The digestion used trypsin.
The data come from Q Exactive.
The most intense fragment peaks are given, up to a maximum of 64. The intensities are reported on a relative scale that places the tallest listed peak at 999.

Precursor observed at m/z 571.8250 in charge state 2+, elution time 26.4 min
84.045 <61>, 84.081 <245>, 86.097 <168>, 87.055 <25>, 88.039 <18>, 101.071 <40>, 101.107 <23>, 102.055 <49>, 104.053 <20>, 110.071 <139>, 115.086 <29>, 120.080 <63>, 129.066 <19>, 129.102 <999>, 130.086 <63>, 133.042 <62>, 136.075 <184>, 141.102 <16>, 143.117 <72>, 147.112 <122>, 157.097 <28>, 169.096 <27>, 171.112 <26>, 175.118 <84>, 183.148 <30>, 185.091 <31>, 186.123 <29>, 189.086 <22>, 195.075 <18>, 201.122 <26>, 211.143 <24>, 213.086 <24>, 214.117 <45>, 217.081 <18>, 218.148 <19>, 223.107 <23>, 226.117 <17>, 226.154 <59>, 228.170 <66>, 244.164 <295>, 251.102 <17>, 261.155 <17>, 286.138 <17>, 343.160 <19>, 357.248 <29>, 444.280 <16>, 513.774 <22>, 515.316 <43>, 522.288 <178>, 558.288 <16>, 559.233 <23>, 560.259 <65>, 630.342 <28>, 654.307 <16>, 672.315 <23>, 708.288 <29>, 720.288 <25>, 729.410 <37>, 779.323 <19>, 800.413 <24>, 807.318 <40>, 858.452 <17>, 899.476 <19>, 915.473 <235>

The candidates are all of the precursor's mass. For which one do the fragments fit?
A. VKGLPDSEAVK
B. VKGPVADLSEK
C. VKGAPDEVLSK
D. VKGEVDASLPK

D (VKGEVDASLPK). Ion matches (b and y): 5 for A, 5 for B, 5 for C and 12 for D.

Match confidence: very high, 99%
Fragment matches:
84.045 → immonium E-H2O
84.081 → immonium K-NH3
86.097 → immonium L/I
88.039 → immonium D
101.107 → immonium K
102.055 → immonium E
129.102 → y1-H2O
130.086 → y1-NH3
147.112 → y1
211.143 → b2-NH3
226.154 → y2-H2O
228.170 → b2
244.164 → y2
286.138 → internal-GEV
357.248 → y3
444.280 → y4
513.774 → y10-NH3(2+)
515.316 → y5
522.288 → y10(2+)
630.342 → y6
729.410 → y7
858.452 → y8
899.476 → b9
915.473 → y9